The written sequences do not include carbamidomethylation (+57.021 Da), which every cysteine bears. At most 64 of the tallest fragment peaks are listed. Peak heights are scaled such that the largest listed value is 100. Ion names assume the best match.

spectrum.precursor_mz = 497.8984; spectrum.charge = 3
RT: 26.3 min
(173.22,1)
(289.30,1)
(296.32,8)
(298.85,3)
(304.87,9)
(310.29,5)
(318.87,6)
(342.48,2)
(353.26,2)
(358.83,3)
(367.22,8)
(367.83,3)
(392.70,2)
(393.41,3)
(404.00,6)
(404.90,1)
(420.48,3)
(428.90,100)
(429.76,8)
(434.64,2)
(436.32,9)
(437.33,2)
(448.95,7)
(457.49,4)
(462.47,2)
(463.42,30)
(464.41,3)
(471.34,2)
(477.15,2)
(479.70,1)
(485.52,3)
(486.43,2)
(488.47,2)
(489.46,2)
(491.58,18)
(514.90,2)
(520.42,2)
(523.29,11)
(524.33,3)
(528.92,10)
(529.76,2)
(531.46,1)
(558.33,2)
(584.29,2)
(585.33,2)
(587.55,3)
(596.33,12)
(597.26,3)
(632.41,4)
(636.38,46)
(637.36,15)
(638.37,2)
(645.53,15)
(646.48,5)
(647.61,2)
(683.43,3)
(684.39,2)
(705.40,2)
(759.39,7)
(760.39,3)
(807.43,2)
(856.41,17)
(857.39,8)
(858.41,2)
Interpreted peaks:
436.32: y3 +FNR
596.33: y4 +C
298.85: y4^2
759.39: y5 +Y
856.41: y6 +P
428.90: y6^2
485.52: y7^2 +I
523.29: b5
636.38: b6 +I
318.87: b6^2
367.22: b7^2 +P
448.95: b8^2 +Y
528.92: b9^2 +C
437.33: y3 13C
524.33: b5 13C
597.26: y4 13C
637.36: b6 13C
760.39: y5 13C
857.39: y6 13C
Sequence: DHGVNIPYCFNR, probability 99%
Error: +0.6 ppm; Bonds covered: 5 of 11; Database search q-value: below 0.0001; Protein: Orotate phosphoribosyltransferase (pyrE, A0AAC9QVD9); Residues: 87-98; Taxon: Eubacterium limosum; Order not fixed by the main ion series: D1-N5, F10-R12

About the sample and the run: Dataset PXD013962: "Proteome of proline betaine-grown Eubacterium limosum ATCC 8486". The sample was prepared from Eubacterium limosum. The sample: strain: ATCC 8486; material: cells; medium: defined medium with 50 mM proline betaine; treatment: growth substrate proline betaine. Proteins were cut into peptides with trypsin. Recorded on Orbitrap Fusion. Expect fragment mass errors of up to 0.5 m/z.